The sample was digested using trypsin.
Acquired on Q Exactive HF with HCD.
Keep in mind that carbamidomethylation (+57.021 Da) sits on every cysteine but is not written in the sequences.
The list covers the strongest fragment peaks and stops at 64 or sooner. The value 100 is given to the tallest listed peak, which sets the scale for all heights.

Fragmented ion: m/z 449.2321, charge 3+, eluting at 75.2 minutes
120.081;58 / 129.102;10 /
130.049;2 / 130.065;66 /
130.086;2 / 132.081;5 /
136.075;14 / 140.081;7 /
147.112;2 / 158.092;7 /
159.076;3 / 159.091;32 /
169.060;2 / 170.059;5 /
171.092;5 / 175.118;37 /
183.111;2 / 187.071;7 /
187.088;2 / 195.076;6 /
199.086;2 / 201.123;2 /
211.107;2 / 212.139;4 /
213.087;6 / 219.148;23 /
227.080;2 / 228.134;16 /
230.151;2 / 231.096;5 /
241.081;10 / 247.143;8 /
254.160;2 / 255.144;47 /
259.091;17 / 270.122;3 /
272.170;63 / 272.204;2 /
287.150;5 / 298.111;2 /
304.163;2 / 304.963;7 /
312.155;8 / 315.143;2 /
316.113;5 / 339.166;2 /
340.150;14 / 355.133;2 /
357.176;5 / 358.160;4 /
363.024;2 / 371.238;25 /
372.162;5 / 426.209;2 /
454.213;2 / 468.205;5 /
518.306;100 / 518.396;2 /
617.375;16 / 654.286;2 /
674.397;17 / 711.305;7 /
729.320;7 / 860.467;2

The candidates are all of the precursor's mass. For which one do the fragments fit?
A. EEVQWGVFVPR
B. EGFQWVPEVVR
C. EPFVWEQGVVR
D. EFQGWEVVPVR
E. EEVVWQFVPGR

Candidate A.

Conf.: 99%
Fragment ions:
- 120.08: imm(F)
- 158.09: y1-NH3
- 159.09: imm(W)
- 175.12: y1
- 219.15: internal VF-CO
- 228.13: internal VQ
- 231.10: a2
- 241.08: b2-H2O
- 247.14: internal VF
- 254.16: y2-H2O
- 255.14: y2-NH3
- 259.09: b2
- 272.17: y2
- 287.15: internal QW-CO
- 304.16: internal GVF
- 315.14: internal QW
- 339.17: internal EVQ-H2O
- 340.15: b3-H2O
- 357.18: internal EVQ
- 358.16: b3
- 371.24: y3
- 372.16: internal QWG
- 468.21: b4-H2O
- 518.31: y4
- 617.38: y5
- 654.29: b5-H2O
- 674.40: y6
- 711.31: b6-H2O
- 729.32: b6
- 860.47: y7